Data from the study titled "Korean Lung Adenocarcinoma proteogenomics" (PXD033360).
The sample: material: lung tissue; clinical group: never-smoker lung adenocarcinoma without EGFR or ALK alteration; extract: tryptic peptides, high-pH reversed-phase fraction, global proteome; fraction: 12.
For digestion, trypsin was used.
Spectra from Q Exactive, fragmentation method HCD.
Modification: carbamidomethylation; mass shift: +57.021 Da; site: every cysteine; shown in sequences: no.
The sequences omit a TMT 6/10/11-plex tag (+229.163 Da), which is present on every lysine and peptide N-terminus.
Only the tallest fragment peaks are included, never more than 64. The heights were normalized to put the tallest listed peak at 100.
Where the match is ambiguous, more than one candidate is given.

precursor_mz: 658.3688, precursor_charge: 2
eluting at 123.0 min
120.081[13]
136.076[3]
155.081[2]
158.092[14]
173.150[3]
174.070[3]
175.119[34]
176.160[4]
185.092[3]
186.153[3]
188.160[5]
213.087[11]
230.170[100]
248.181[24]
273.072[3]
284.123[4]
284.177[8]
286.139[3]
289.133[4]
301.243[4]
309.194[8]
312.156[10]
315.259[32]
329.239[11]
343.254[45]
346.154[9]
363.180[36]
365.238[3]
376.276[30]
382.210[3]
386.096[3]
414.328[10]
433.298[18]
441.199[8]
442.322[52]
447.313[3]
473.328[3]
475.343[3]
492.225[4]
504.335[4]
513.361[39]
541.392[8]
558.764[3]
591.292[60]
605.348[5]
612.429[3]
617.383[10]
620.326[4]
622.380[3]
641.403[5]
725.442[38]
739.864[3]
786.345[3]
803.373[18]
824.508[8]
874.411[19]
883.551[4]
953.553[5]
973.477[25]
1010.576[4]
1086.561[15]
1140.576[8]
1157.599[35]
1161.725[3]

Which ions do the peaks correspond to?
| m/z | ion |
|---|---|
| 158.092 | y1-NH3 |
| 175.119 | y1 |
| 185.092 | int. PD-CO |
| 213.087 | int. PD |
| 230.170 | intact tag |
| 284.123 | int. APD |
| 286.139 | int. VEG |
| 289.133 | y2-NH3 |
| 312.156 | int. PDV |
| 315.259 | a1 |
| 343.254 | b1 |
| 346.154 | y3-NH3 |
| 363.180 | y3 |
| 414.328 | a2 |
| 441.199 | int. PDVE |
| 442.322 | b2 |
| 492.225 | y4 |
| 513.361 | b3 |
| 591.292 | y5 |
| 725.442 | b5 |
| 786.345 | y7-NH3 |
| 803.373 | y7 |
| 824.508 | b6 |
| 874.411 | y8 |
| 953.553 | b7 |
| 973.477 | y9 |
| 1010.576 | b8 |

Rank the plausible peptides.
LVAPDVEGMR
Match probability: 99%

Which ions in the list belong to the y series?
y1, y3, y4, y5, y7, y8 and y9.

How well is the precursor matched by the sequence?
The error is +4.7 ppm, given a calculated m/z of 658.3657.

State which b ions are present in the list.
b1, b2, b3, b5, b6, b7 and b8.

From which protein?
Zinc finger protein 185 (ZNF185, O15231), residues 296 to 305.